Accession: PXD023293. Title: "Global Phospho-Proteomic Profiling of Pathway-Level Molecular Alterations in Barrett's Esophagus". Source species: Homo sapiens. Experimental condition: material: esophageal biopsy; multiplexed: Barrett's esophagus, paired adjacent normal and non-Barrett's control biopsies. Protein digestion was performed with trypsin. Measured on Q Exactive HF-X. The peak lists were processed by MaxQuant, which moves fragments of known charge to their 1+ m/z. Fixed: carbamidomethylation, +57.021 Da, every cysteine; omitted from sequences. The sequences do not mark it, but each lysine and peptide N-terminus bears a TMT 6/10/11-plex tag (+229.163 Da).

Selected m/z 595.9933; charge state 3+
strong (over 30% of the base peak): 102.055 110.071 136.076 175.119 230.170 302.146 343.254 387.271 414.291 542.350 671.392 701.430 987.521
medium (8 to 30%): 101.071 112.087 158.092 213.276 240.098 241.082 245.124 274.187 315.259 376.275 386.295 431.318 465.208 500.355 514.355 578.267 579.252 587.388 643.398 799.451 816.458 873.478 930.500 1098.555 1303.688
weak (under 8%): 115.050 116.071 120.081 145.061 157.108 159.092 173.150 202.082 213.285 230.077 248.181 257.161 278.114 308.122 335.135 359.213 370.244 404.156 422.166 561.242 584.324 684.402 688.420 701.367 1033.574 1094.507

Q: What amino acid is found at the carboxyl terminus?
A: Arginine, written R.

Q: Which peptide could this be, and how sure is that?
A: LAQEQGGGDNSLLVR - secure, 99%

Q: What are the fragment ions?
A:
| m/z | ion |
|---|---|
| 414.291 | b2 |
| 542.350 | b3 |
| 175.119 | y1 |
| 230.170 | whole tag |
| 987.521 | y10 |
| 671.392 | b4 |
| 343.254 | b1 |
| 387.271 | y3 |
| 701.430 | y6 |
| 102.055 | E immonium |
| 158.092 | y1-NH3 |
| 101.071 | Q immonium |
| 587.388 | y5 |
| 643.398 | a4 |
| 930.500 | y9 |
| 274.187 | y2 |
| 500.355 | y4 |
| 315.259 | a1 |
| 514.355 | a3 |
| 873.478 | y8 |
| 1098.555 | y11-NH3 |
| 386.295 | a2 |
| 112.087 | R-NH3 immonium |
| 799.451 | b5 |
| 816.458 | y7 |
| 684.402 | y6-NH3 |
| 257.161 | y2-NH3 |
| 370.244 | y3-NH3 |
| 115.050 | GG internal |
| 230.077 | DN internal |
| 157.108 | y1-H2O |
| 202.082 | NS internal |

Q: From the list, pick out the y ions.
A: y1, y2, y3, y4, y5, y6, y7, y8, y9 and y10.

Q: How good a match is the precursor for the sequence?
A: The mass error is -0.2 ppm, as the calculated m/z is 595.9934.